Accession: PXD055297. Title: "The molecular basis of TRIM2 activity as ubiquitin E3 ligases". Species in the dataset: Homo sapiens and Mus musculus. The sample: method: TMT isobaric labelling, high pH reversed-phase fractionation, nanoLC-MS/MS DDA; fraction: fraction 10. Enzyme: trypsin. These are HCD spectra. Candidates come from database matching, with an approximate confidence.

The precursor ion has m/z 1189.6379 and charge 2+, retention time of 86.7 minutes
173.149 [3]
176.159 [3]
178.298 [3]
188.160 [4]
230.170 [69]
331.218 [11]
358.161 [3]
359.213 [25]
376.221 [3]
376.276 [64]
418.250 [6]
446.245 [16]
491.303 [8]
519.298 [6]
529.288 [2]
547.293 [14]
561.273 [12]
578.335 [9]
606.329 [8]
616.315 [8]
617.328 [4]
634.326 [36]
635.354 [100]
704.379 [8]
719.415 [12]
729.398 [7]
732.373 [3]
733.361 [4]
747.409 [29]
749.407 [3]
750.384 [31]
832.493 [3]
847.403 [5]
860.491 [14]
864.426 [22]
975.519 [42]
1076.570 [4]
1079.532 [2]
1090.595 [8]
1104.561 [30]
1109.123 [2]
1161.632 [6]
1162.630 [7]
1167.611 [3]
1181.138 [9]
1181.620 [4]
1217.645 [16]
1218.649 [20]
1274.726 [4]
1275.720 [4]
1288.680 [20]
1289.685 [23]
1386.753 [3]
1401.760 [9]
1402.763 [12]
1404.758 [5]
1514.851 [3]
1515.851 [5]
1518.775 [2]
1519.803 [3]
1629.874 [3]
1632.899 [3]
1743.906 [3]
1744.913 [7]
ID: (+229.16)-ESTSLLDELALINN(+0.98)GSDK(+229.16) - high
Chemical formula: C96[13C]8H174N22[15N]2O38
Monoisotopic mass: 2377.2630 Da
Intensity explained: 88%
Backbone bonds with an ion: 17 of 17
Matched peaks:
173.149 [3] [?]
176.159 [3] [?]
178.298 [3] [?]
188.160 [4] [?]
230.170 [69] [cleaved tag]
331.218 [11] [a(1)]
358.161 [3] [internal LDE]
359.213 [25] [b(1)]
376.221 [3] [?]
376.276 [64] [y(1)]
418.250 [6] [a(2)]
446.245 [16] [b(2)]
491.303 [8] [y(2)]
519.298 [6] [a(3)]
529.288 [2] [?]
547.293 [14] [b(3)]
561.273 [12] [?]
578.335 [9] [y(3)]
606.329 [8] [a(4)]
616.315 [8] [b(4)-18]
617.328 [4] [?]
634.326 [36] [b(4)]
635.354 [100] [y(4)]
704.379 [8] [?]
719.415 [12] [a(5)]
729.398 [7] [b(5)-18]
732.373 [3] [y(5)-18]
733.361 [4] [y(5)-17]
747.409 [29] [b(5)]
749.407 [3] [?]
750.384 [31] [y(5)]
832.493 [3] [a(6)]
847.403 [5] [y(6)-17]
860.491 [14] [b(6)]
864.426 [22] [y(6)]
975.519 [42] [b(7)]
1076.570 [4] [a(8)]
1079.532 [2] [?]
1090.595 [8] [y(8)]
1104.561 [30] [b(8)]
1109.123 [2] [?]
1161.632 [6] [y(9)]
1162.630 [7] [y(9) isotope]
1167.611 [3] [?]
1181.138 [9] [?]
1181.620 [4] [?]
1217.645 [16] [b(9)]
1218.649 [20] [b(9) isotope]
1274.726 [4] [y(10)]
1275.720 [4] [y(10) isotope]
1288.680 [20] [b(10)]
1289.685 [23] [b(10) isotope]
1386.753 [3] [?]
1401.760 [9] [b(11)]
1402.763 [12] [b(11) isotope]
1404.758 [5] [?]
1514.851 [3] [b(12)]
1515.851 [5] [?]
1518.775 [2] [y(12)]
1519.803 [3] [?]
1629.874 [3] [?]
1632.899 [3] [?]
1743.906 [3] [?]
1744.913 [7] [?]